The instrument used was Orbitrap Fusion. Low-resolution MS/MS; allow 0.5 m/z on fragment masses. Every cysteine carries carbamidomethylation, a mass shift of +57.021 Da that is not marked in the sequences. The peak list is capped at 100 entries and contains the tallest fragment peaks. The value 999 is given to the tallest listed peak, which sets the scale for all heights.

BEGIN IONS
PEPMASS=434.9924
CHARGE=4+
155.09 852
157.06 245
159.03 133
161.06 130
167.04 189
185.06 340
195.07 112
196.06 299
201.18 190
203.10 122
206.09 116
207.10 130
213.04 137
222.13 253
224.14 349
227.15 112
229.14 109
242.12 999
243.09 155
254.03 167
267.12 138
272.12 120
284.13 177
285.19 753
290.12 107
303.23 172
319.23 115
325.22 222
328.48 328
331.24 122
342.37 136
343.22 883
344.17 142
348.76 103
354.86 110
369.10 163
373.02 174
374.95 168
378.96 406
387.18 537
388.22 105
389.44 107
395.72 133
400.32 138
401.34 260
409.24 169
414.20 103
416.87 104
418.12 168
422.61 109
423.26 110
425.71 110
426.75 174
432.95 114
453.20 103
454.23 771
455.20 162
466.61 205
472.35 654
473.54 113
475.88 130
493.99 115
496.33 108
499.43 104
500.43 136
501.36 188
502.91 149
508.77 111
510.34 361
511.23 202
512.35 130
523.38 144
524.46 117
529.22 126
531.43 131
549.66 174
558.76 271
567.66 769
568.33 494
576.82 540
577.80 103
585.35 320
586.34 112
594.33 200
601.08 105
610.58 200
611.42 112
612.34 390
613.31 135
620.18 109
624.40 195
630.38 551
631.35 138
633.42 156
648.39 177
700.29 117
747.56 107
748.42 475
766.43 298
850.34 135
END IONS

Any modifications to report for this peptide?
Yes. What should be reported: a heavy SILAC label on K1, a heavy SILAC label on R2, a heavy SILAC label on K6 and a heavy SILAC label on K15.

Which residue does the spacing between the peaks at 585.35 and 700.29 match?
Taking the difference yields 114.94, in agreement with aspartate (D), residue mass 115.03.

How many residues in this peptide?
Residue count: 15.

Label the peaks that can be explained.
155.09 = y1 +K(+8.01); 242.12 = y2 +S; 343.22 = y3 +T; 472.35 = y4 +E; 585.35 = y5 +L; 700.29 = y6 +D; 303.23 = b2 +K(+8.01)R(+10.01); 400.32 = b3 +P; 630.38 = b5 +ET; 766.43 = b6 +K(+8.01); 475.88 = b8²⁺ +PS; 576.82 = b10²⁺ +SD; 633.42 = b11²⁺ +L; 748.42 = b13²⁺ +ET; 325.22 = y3-H2O; 285.19 = b2-H2O; 612.34 = b5-H2O; 510.34 = b9-H2O²⁺; 473.54 = y4 13C; 586.34 = y5 13C; 631.35 = b5 13C

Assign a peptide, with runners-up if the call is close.
K(+8.01)R(+10.01)PETK(+8.01)PSSDLETSK(+8.01) (very strong, 99%)

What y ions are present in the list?
y1, y2, y3, y4, y5 and y6.

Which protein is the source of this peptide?
Protein FAM114A2 (FAM114A2, Q9NRY5), residues 51 to 65.

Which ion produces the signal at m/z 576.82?
mz=576.82; ion=b10²⁺; description=the first 10 residues (KRPETKPSSD), charge 2+

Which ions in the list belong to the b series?
b2, b3, b5, b6, b8, b10, b11 and b13.